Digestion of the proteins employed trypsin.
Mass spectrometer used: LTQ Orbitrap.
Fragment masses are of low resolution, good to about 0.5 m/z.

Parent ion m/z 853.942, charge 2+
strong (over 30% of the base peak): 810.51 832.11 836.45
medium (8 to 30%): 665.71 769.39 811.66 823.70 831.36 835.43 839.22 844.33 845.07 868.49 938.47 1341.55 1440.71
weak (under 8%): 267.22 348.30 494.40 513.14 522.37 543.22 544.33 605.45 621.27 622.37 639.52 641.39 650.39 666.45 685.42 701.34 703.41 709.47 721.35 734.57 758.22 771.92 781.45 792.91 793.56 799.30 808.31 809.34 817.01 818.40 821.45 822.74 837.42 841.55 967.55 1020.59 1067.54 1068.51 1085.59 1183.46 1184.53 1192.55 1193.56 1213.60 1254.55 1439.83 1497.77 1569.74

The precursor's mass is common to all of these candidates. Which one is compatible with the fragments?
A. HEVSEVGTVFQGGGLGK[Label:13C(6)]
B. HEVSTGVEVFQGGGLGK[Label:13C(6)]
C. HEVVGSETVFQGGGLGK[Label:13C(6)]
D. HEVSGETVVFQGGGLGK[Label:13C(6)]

Option D, HEVSGETVVFQGGGLGK[Label:13C(6)].

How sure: confident, 99%
Explained peaks: b2 (267.22), b3-H2O (348.30), y6 (494.40), b6-H2O (621.27), y8 (769.39), b8-H2O (821.45), b8 (839.22), p-H2O^2 (845.07), y9 (868.49), b9 (938.47), y10 (967.55), b10-H2O (1067.54), y11 (1068.51), b10 (1085.59), b11 (1213.60), y13 (1254.55), y14 (1341.55), y15 (1440.71), b15 (1497.77), y16 (1569.74)